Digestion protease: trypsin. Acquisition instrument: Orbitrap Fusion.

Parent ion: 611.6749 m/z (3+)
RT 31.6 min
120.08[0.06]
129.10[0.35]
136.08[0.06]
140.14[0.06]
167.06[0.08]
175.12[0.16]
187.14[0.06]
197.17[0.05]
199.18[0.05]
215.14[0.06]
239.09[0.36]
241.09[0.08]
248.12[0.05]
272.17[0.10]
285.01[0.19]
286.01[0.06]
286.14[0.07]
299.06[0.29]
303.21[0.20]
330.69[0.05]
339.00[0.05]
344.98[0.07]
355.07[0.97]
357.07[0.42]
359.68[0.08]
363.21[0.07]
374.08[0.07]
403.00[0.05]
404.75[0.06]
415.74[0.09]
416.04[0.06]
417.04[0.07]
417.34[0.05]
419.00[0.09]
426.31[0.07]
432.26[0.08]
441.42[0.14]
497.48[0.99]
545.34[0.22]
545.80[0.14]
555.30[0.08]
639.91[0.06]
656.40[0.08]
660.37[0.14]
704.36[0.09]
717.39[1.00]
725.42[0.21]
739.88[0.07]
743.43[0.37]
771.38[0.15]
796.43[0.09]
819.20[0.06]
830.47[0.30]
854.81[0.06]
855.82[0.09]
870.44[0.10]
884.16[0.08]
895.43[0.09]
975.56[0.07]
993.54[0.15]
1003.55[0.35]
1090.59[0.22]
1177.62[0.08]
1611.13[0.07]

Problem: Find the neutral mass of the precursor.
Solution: 1832.003 Da, the result of (m/z minus 1.00728) times 3.

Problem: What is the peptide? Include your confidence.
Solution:
1. KLLATESPYIGDIEKR | 0.99

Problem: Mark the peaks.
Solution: 136.08 immonium Y, 175.12 y1, 286.14 internal IGD, 303.21 y2, 330.69 y5(2+), 363.21 b7-H2O(2+), 415.74 y7(2+), 426.31 b4, 432.26 y3, 545.34 y4, 545.80 y9(2+), 656.40 b6, 660.37 y5, 704.36 y12(2+), 717.39 y6, 725.42 b7-H2O, 739.88 y13(2+), 743.43 b7, 796.43 y14(2+), 830.47 y7, 993.54 y8, 1003.55 b9, 1090.59 y9, 1177.62 y10

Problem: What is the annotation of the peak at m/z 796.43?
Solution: The ion y14(2+) accounts for m/z 796.43: the last 14 residues (LATESPYIGDIEKR), charge 2+.